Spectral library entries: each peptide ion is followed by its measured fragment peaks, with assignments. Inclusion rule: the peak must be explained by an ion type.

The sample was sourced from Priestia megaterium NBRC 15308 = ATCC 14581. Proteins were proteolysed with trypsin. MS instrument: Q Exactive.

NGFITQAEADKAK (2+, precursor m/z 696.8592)
120.081	100	immonium F
129.102	30	y(1)-H2O+
130.086	11	y(1)-NH3+
144.077	8	a(2)+
147.112	14	y(1)+
172.071	28	b(2)+
197.128	2	internal-IT-H2O
200.140	3	y(2)-H2O+
201.087	4	internal-AE
212.103	2	internal-TQ-H2O
215.139	3	internal-IT
218.149	7	y(2)+
230.113	6	internal-TQ
233.165	17	internal-FI-CO
244.129	5	internal-DK
261.160	7	internal-FI
301.127	11	b(3)-H2O+
302.113	21	b(3)-NH3+
315.166	5	internal-ADK
319.140	85	b(3)+
328.234	3	y(3)-H2O+
346.244	15	y(3)+
386.202	4	internal-ADKA
387.152	3	internal-AEAD
419.226	4	internal-GFIT
430.189	3	internal-TQAE
461.271	4	y(4)+
532.308	8	y(5)+
643.335	3	y(6)-H2O+
661.346	6	y(6)+
732.387	16	y(7)+
843.421	9	y(8)-NH3+
860.448	3	y(8)+
961.493	26	y(9)+
1074.576	9	y(10)+
Conf.: secure

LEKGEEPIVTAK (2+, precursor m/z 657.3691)
102.055	3	immonium E
129.102	100	y(1)-H2O+
130.086	10	y(1)-NH3+
147.113	17	y(1)+
200.138	3	y(2)-H2O+
215.139	17	a(2)+
218.150	10	y(2)+
243.134	5	b(2)+
310.212	4	internal-PIV
319.198	14	y(3)+
418.265	9	y(4)+
527.790	4	y(10)-NH3++
536.307	7	y(10)++
628.401	14	y(6)+
943.503	14	y(9)+
Conf.: secure